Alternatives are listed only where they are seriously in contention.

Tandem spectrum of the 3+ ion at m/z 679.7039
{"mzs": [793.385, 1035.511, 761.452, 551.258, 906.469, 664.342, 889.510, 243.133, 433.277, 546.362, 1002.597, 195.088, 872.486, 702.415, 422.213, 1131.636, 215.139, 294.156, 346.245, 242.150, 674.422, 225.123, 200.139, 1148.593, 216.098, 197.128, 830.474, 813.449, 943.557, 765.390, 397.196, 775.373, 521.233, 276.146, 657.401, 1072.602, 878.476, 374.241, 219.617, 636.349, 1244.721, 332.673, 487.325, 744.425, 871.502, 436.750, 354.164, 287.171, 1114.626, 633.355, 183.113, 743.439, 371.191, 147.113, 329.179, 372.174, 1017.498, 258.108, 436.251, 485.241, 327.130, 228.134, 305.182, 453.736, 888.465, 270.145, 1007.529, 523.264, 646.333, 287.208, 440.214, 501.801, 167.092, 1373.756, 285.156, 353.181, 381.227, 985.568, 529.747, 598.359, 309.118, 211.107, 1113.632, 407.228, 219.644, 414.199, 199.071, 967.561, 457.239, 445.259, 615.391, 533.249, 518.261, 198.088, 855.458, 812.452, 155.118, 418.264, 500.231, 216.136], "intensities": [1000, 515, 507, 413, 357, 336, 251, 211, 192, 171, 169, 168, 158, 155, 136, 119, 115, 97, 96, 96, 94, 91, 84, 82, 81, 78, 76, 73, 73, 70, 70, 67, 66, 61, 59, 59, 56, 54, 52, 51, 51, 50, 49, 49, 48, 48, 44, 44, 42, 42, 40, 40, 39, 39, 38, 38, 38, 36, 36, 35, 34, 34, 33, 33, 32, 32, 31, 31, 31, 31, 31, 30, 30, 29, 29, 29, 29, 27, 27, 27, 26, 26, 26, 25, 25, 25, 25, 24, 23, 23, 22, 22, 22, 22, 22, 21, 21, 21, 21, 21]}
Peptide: IEELYKLLEVWIEFGR
Confidence: 85%
Chemical formula: C98H149N21O26
Calculated mass: 2036.0983 Da
Intensity explained: 29%
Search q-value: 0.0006
Observed mass: 2036.090 Da
Order not shown by the fragments: I1-E2, L4-L7, V10-R16
Assignments: a2 215.139; b2-H2O 225.123; b2 243.133; b3-H2O 354.164; b3 372.174; b7-H2O++ 436.251; b7-NH3++ 436.750; b7++ 445.259; b8++ 501.801; y8++ 518.261; b7-H2O 871.502; b7-NH3 872.486; y7-H2O 888.465; b7 889.510; y7 906.469; b8-NH3 985.568; b8 1002.597; y8-H2O 1017.498; y8 1035.511; b9-H2O 1113.632; b9 1131.636; y9 1148.593

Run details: The proteins had been digested by trypsin. Data were collected with HCD fragmentation on Q Exactive HF.